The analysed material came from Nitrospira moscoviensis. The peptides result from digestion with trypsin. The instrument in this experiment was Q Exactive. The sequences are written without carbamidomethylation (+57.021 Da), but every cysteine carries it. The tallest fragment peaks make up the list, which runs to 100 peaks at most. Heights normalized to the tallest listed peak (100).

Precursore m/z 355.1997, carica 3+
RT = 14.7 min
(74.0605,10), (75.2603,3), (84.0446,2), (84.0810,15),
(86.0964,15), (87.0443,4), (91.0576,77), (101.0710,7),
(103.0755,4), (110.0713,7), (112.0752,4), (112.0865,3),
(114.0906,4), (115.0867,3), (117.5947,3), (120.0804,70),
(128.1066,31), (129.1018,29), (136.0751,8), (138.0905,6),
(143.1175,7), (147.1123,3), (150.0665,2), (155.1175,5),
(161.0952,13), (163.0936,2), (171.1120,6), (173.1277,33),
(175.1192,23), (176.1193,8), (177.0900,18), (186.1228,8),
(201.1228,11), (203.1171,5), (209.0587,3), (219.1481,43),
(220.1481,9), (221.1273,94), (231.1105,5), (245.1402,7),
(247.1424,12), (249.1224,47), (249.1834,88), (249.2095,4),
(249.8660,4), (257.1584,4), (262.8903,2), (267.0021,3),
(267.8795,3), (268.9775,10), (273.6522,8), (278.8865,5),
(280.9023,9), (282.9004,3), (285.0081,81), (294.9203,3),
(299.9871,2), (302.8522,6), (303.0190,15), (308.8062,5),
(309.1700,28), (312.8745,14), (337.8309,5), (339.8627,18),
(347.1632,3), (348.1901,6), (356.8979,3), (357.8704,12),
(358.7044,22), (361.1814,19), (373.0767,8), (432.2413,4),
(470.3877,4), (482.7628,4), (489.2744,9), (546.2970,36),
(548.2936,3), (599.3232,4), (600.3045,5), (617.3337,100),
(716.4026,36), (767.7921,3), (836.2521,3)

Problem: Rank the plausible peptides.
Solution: VTFVAGKGER, 99%

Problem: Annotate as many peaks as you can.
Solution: 617.3337 -> y6; 120.0804 -> immonium F; 716.4026 -> y7; 546.2970 -> y5; 173.1277 -> a2; 309.1700 -> y6 2+; 175.1192 -> y1; 358.7044 -> y7 2+; 361.1814 -> y3; 84.0810 -> immonium K-NH3; 201.1228 -> b2; 74.0605 -> immonium T; 489.2744 -> y4; 273.6522 -> y5 2+; 245.1402 -> y4 2+; 348.1901 -> b3; 600.3045 -> y6-NH3; 432.2413 -> y8 2+; 482.7628 -> y9 2+; 257.1584 -> AGK internal; 599.3232 -> y6-H2O; 112.0865 -> immonium R-NH3; 84.0446 -> immonium E-H2O

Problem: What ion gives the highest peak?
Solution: m/z 617.3337 is y6: the last 6 residues (AGKGER), charge 1+.

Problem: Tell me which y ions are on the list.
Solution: y1, y3, y4, y5, y6, y7, y8 and y9.

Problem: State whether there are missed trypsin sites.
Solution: 1 in total, after K7.

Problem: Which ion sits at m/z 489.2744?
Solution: The identity of the m/z 489.2744 peak is y4: the last 4 residues (KGER), charge 1+.